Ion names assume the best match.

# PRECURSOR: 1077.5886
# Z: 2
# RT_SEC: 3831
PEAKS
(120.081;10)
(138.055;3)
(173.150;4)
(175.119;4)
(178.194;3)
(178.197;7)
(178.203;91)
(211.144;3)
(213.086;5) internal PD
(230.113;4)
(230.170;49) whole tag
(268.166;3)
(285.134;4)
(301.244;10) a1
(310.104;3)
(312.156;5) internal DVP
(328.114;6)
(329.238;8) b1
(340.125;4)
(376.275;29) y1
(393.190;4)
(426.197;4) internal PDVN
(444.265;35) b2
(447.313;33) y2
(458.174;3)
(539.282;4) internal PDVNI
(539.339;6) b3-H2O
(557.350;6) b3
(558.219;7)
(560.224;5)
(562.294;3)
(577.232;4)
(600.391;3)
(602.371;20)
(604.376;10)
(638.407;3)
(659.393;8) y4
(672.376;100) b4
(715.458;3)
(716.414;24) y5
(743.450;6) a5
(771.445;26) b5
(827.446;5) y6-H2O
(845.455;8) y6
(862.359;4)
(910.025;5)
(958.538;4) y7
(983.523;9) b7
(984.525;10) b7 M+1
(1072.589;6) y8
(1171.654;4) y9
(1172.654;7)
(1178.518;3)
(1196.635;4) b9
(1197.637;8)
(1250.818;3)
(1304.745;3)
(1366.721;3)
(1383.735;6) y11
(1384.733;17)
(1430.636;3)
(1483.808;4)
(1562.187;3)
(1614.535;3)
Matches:
#1 [+229.1629]-VDIDVPDVNIEGPDAK[+229.1629] (98%)
Modifications: a TMT 6/10/11-plex tag on the N-terminus and a TMT 6/10/11-plex tag on K16
Formula: C89[13C]8H158N20[15N]2O32
Theoretical neutral mass: 2153.1622 Da
Error: +0.2 ppm
Explained intensity: 60%
Bond coverage: 13 of 15
Protein match: AHNAK nucleoprotein (Ahnak, E9Q616)
Precursor neutral mass: 2153.163 Da
Order not fixed by the main ion series: P6-D7, P13-D14

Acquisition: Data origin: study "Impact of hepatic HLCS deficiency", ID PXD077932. Sample species: Mus musculus. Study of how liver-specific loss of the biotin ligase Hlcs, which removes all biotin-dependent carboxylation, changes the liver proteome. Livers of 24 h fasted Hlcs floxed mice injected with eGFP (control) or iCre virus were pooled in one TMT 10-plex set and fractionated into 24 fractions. Protease for the digest: trypsin. Mass spectrometer: Orbitrap Fusion Lumos. Fragmentation method: HCD.